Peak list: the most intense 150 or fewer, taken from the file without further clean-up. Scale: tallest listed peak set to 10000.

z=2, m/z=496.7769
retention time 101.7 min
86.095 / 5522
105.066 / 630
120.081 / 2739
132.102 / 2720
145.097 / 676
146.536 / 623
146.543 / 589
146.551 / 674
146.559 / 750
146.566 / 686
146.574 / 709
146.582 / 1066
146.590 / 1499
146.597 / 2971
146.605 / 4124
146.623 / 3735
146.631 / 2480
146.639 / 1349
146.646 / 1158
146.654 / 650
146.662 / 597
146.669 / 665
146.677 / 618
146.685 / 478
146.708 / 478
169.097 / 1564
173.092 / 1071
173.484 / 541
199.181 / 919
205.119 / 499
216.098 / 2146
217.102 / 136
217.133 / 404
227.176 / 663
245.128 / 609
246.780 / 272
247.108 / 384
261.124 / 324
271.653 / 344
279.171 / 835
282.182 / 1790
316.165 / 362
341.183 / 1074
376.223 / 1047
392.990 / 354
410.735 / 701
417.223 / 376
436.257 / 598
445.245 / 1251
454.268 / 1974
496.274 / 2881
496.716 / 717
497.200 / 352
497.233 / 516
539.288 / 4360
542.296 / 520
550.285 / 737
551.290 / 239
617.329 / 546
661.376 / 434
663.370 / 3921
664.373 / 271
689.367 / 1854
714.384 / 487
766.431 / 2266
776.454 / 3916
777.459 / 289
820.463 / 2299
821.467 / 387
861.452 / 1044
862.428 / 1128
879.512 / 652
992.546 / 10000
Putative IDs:
* ATPAIYPFL, very strong, 99%
PTMs: none | Cleavages seen: 6 of 8 | Taxon: Homo sapiens | Measured neutral mass: 991.539 Da | Order taken from the database: A1-T2, P3-A4
Matched peaks: 132.102 y1; 279.171 y2; 376.223 y3; 539.288 y4; 820.463 y7; 173.092 b2; 341.183 b4; 454.268 b5; 617.329 b6; 714.384 b7; 861.452 b8; 436.257 b5-H2O; 145.097 a2; 992.546 p; 282.182 internal PAI; 445.245 internal PAIY; 542.296 internal PAIYP; 689.367 internal PAIYPF; 86.095 immonium L/I; 120.081 immonium F; 821.467 y7 isotope

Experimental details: Sample from Homo sapiens. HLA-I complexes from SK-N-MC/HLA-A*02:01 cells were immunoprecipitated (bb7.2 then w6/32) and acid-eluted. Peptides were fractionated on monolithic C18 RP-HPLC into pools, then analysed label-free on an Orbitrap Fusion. Recorded for this sample: run type: fraction series; strain: SK-N-MC expressing HLA-A*02:01; material: cells; health: Ewing sarcoma; treatment: untreated; extract: HLA class I peptides (bb7.2 immunoprecipitation); fraction: 5. Which protease was used? None; the peptides were measured undigested. Instrument for these spectra: Orbitrap Fusion.